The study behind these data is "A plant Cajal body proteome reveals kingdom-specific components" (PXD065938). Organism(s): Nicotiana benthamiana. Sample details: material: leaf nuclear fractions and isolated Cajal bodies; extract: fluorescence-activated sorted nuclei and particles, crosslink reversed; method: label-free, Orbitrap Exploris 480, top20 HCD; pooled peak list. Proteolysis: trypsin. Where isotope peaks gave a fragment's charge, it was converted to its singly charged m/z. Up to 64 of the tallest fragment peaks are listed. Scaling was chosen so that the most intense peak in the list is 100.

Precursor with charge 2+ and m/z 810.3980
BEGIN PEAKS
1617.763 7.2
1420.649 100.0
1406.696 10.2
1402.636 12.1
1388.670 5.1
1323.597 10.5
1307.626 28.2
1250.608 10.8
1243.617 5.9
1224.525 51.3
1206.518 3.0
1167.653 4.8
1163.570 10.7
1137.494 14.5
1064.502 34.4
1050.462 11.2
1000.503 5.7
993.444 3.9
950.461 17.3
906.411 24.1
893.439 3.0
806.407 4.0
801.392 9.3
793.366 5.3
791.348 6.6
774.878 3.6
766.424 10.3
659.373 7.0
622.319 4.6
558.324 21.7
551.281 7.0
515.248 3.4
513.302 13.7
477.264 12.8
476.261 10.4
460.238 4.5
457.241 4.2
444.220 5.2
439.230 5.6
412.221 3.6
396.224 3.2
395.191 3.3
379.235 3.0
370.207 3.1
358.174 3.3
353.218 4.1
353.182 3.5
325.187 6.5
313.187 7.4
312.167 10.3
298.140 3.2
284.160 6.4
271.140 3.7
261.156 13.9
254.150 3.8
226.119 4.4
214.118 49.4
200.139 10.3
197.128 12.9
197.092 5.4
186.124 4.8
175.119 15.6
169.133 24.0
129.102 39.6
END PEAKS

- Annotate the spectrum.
  y(2) 261.156
y(5) 558.324
y(6) 659.373
y(7) 806.407
y(8) 893.439
y(9) 950.461
y(10) 1064.502
y(11) 1163.570
y(12) 1250.608
y(13) 1307.626
y(14) 1406.696
b(2) 214.118
b(3) 313.187
b(4) 370.207
b(5) 457.241
y(1)-H2O 129.102
y(10)-CH4SO 1000.503
b(2)-NH3 197.092
b(4)-NH3 353.182
b(5)-H2O 439.230
a(2) 186.124
internal-NVG 271.140
internal-NVGS 358.174
internal-PSIN 412.221

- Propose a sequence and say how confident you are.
  VNVGSVNGSM[Oxidation]TPSINK [strong, 90%]